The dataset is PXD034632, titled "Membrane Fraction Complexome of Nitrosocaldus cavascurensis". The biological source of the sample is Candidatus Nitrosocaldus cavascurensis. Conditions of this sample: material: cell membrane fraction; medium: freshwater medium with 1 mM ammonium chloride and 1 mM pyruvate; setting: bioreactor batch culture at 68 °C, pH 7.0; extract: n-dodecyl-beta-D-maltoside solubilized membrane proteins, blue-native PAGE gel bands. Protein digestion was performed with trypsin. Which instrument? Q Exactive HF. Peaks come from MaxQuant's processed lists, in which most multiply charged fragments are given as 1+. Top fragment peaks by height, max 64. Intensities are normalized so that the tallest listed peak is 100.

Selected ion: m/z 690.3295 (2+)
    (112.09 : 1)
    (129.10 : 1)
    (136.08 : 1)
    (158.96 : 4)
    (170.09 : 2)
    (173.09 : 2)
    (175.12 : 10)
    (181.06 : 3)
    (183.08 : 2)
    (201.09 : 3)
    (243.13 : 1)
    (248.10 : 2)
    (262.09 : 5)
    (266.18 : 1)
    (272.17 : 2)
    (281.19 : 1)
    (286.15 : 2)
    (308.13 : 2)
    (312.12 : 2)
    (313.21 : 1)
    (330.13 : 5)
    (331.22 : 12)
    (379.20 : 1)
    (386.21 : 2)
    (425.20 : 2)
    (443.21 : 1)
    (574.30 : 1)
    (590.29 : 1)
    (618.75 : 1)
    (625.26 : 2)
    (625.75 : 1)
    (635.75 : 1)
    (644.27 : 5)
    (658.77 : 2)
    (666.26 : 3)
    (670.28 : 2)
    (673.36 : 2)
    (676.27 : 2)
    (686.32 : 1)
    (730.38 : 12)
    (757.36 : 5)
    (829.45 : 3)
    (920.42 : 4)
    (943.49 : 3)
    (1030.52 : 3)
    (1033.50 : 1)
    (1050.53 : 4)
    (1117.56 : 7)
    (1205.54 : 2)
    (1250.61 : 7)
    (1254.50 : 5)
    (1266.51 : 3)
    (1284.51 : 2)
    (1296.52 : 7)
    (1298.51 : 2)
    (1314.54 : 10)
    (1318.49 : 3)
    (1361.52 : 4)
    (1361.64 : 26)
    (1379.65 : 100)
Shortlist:
* EAELYAEQDRR | 99%
Elemental formula: C57H90N18O22
Mass error: -2.4 ppm
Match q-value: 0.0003
Taxon: Candidatus Nitrosocaldus
Precursor neutral mass: 1378.644 Da
Stretches of unproven order: Y5-E7, Q8-D9
Identified fragments:
175.12 → y1+
331.22 → y2+
574.30 → y4+
1050.53 → y8+
590.29 → y9++
1250.61 → y10+
201.09 → b2+
330.13 → b3+
443.21 → b4+
1205.54 → b10+
313.21 → y2-H2O+
686.32 → y5-NH3+
757.36 → y6-NH3+
920.42 → y7-NH3+
1033.50 → y8-NH3+
183.08 → b2-H2O+
312.12 → b3-H2O+
425.20 → b4-H2O+
173.09 → a2+
1379.65 → parent+
112.09 → imm. R-NH3
136.08 → imm. Y